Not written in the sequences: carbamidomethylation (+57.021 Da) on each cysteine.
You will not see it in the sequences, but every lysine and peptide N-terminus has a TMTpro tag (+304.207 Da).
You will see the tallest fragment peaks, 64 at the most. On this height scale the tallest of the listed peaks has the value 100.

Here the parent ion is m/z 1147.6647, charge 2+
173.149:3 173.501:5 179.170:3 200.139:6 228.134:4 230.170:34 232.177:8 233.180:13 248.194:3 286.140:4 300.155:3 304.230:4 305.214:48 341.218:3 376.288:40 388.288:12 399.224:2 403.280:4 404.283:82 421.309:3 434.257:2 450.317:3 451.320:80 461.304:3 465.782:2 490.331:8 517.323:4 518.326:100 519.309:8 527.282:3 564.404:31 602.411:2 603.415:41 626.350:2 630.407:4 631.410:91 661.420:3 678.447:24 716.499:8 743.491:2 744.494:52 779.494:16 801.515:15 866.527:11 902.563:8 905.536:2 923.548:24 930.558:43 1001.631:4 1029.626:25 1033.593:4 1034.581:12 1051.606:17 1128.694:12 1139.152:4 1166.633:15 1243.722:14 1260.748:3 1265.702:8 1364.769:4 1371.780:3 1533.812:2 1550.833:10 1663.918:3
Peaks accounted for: y1 at 451.320 | y2 at 564.404 | y3 at 678.447 | y4 at 779.494 | y5 at 866.527 | y6 at 923.548 | y7 at 1051.606 | y8 at 1166.633 | y9 at 1265.702 | y10 at 1364.769 | y12 at 1550.833 | y13 at 1663.918 | b1 at 404.283 | b2 at 518.326 | b3 at 631.410 | b4 at 744.494 | b5 at 801.515 | b6 at 930.558 | b7 at 1029.626 | b8 at 1128.694 | b9 at 1243.722 | b10 at 1371.780 | y3-NH3 at 661.420 | y6-H2O at 905.536 | y7-H2O at 1033.593 | y7-NH3 at 1034.581 | y12-NH3 at 1533.812 | a1 at 376.288 | a2 at 490.331 | a3 at 603.415 | a4 at 716.499 | a6 at 902.563 | a7 at 1001.631 | p-NH3 2+ at 1139.152 | NI-CO internal at 200.139 | NI internal at 228.134 | GEV internal at 286.140 | IGE internal at 300.155 | NII internal at 341.218 | IGEV internal at 399.224 | whole tag at 305.214
Best match: VNIIGEVVDQGSTNLK, very strong, 99%
Modified residues: only the fixed ones | Formula: C88[13C]14H174N22[15N]4O32 | Theoretical neutral mass: 2293.3139 Da | Precursor mass error: +0.4 ppm | Cleavages seen: 15 of 15 | Protein match: Gamma-adducin (Add3, Q62847) | Position in protein: 192-207 | Precursor neutral mass: 2293.315 Da | Order taken from the database: none

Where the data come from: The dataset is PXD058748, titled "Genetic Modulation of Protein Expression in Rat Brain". Species: Rattus norvegicus. The sample: material: whole brain. The peptides result from digestion with trypsin. Instrument: Orbitrap Fusion; fragmentation: HCD.